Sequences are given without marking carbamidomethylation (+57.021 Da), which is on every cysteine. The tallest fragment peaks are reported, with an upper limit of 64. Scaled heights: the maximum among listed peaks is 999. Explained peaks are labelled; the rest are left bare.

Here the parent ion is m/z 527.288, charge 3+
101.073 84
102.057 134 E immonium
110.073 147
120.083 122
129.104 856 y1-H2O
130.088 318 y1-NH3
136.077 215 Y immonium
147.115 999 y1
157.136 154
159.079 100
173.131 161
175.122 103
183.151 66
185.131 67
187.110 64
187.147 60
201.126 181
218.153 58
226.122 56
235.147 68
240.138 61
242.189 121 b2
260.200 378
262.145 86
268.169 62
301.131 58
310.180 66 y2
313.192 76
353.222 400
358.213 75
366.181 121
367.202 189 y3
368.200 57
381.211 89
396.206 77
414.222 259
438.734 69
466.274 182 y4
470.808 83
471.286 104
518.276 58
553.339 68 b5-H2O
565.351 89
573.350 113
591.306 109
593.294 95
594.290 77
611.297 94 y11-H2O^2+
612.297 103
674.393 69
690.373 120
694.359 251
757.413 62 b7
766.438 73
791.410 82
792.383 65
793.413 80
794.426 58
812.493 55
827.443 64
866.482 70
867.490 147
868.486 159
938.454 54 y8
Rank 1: KIVETADEEVVGYK
P(correct): 99%
Not ruled out: none
Mods: none; Formula: C70H114N16O25; Calculated monoisotopic mass: 1578.8141 Da; Matched intensity: 38%; Source protein: Uncharacterized protein (RAK27_04780, A0AAW9JR22); Neutral mass: 1578.842 Da; Residues whose order the peaks leave open: K1-I2, V3-A6, E8-V10

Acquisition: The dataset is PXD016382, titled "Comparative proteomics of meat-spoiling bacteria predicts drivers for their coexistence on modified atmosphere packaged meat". Experimental condition: material: bacterial cells; medium: meat simulation medium; time: exponential growth phase. Proteolytic enzyme: trypsin. MS instrument: Q Exactive HF-X | fragmentation: HCD.